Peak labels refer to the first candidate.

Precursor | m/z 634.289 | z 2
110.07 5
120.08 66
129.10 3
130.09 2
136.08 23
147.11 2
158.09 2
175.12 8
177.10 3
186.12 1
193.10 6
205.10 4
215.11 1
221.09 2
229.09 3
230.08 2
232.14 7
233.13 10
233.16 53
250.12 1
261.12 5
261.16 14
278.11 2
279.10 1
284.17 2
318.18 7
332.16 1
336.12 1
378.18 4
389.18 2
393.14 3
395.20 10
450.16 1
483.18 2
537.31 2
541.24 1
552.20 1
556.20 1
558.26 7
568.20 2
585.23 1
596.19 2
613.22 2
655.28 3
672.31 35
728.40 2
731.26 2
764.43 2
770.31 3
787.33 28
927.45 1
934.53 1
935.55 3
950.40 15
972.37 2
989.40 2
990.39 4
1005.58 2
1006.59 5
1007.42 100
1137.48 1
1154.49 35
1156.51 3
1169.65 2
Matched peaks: y1 +R = 175.12; y2 +G = 232.14; y3 +Y = 395.20; y4 +Y = 558.26; y5 +N = 672.31; y6 +D = 787.33; y7 +Y = 950.40; y8 +G = 1007.42; y9 +F = 1154.49; b2 +IF = 261.16; b3 +G = 318.18; y1-NH3 = 158.09; y2-NH3 = 215.11; y3-NH3 = 378.18; y4-NH3 = 541.24; y5-NH3 = 655.28; y6-NH3 = 770.31; y8-H2O = 989.40; y8-NH3 = 990.39; a2 = 233.16; internal FG-CO = 177.10; internal GY-CO = 193.10; internal FG = 205.10; internal GY = 221.09; internal DN = 230.08; internal NY-CO = 250.12; internal NY = 278.11; internal YD = 279.10; internal GYD = 336.12; internal YDN = 393.14; internal GYDN = 450.16; internal FGYD = 483.18; internal YDNY = 556.20; F immonium = 120.08; Y immonium = 136.08
Best candidate: IFGYDNYYGR 0.99
Modified residues: none
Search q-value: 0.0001
Neutral mass: 1266.563 Da

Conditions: Digestion of the proteins employed trypsin. Recorded with HCD fragmentation (instrument: Orbitrap Exploris 480).